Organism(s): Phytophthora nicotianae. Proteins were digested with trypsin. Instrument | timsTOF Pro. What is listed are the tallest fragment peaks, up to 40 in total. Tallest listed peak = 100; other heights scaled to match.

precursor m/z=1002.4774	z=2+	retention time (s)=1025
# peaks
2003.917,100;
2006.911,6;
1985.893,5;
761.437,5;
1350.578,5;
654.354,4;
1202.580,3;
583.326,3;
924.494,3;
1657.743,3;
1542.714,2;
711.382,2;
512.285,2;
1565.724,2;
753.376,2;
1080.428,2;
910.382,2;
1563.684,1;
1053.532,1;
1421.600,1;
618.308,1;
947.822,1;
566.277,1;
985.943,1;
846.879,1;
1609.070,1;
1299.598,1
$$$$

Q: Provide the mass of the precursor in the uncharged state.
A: 2002.940 Da; that is (m/z − 1.00728) times 2.

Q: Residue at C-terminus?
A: Arginine (R)

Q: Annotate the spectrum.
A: 1080.428: y9, 1350.578: y12, 1421.600: y13, 1563.684: y15, 910.382: y17^2, 512.285: b5, 583.326: b6, 654.354: b7, 711.382: b8, 924.494: b10, 1053.532: b11, 1299.598: b13, 2003.917: p

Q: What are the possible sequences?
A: LAQQAAAGNVEDMSDEAQR (confidence 0.90)

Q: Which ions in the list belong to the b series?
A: b5, b6, b7, b8, b10, b11 and b13.

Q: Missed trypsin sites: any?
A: None present.

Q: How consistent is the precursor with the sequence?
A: From the calculated m/z, 1002.4580, an error of +19.4 ppm follows.